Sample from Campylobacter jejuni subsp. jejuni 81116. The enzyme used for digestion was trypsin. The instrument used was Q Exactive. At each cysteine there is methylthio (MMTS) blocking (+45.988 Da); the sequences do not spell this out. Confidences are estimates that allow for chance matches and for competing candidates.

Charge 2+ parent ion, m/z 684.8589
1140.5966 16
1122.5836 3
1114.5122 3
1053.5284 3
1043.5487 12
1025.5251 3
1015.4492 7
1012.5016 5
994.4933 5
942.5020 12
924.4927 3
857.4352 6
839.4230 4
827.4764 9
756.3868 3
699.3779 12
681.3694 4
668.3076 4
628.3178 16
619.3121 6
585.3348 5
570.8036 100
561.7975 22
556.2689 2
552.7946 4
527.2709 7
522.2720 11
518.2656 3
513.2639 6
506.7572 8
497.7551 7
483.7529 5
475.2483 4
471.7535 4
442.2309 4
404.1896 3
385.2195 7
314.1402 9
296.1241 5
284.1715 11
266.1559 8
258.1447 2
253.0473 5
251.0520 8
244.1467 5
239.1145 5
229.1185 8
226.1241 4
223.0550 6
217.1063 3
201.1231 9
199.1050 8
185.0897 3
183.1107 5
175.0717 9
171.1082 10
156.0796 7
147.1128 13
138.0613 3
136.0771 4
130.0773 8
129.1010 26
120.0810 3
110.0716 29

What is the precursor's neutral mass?
First m/z − 1.00728, then × 2: 1367.703 Da.

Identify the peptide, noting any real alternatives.
IDPTDKNSLTHK (99%)

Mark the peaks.
110.0716: imm(H), 129.1010: y(1)-H2O, 147.1128: y(1), 201.1231: a(2), 229.1185: b(2), 239.1145: internal-TH, 284.1715: y(2), 385.2195: y(3), 442.2309: internal-PTDK, 471.7535: y(8)²⁺, 483.7529: b(9)-H2O²⁺, 522.2720: y(9)²⁺, 556.2689: internal-PTDKN, 561.7975: y(10)-H2O²⁺, 570.8036: y(10)²⁺, 585.3348: y(5), 619.3121: y(11)-H2O²⁺, 628.3178: y(11)²⁺, 681.3694: y(6)-H2O, 699.3779: y(6), 827.4764: y(7), 924.4927: y(8)-H2O, 942.5020: y(8), 1043.5487: y(9), 1122.5836: y(10)-H2O, 1140.5966: y(10)

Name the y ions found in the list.
y1, y2, y3, y5, y6, y7, y8, y9, y10 and y11.